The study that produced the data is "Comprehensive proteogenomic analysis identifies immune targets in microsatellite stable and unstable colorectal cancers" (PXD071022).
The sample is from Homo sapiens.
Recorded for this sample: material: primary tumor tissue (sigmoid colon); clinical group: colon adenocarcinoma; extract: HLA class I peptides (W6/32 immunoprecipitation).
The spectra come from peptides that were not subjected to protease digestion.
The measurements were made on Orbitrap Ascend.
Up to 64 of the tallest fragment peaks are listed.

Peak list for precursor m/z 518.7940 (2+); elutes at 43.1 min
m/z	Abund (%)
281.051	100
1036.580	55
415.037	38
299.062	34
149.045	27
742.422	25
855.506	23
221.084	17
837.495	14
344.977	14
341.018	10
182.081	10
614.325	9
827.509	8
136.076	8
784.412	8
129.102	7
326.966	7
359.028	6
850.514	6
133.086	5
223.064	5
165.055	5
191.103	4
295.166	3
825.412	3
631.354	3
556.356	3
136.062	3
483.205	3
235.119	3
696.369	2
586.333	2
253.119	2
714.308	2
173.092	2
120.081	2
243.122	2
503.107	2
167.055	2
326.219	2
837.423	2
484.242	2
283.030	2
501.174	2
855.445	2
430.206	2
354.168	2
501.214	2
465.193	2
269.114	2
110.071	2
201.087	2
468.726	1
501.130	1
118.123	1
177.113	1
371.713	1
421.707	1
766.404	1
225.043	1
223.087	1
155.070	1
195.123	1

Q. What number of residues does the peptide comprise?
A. 9 residues long.

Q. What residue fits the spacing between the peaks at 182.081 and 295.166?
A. Measured gap 113.085 versus residue mass 113.084: a match to leucine or isoleucine (L/I).

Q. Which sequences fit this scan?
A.
1) GESRAIKIY (confidence 99%)

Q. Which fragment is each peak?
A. imm Y at 136.08, y1 at 182.08, y2 at 295.17, b7^2+ at 371.71, b4 at 430.21, a6 at 586.33, b6 at 614.33, b7 at 742.42, a8 at 827.51, b8-H2O at 837.50, y7 at 850.51, b8 at 855.51, p at 1036.58

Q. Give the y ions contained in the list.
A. y1, y2 and y7.

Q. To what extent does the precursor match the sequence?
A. Computed m/z 518.7929, giving +2.1 ppm error.

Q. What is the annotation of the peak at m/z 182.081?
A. Peak m/z 182.081 -> y1: the last residue (Y), charge 1+.

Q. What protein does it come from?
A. Serine/threonine-protein kinase RIO1 (RIOK1, Q9BRS2), residues 202 to 210.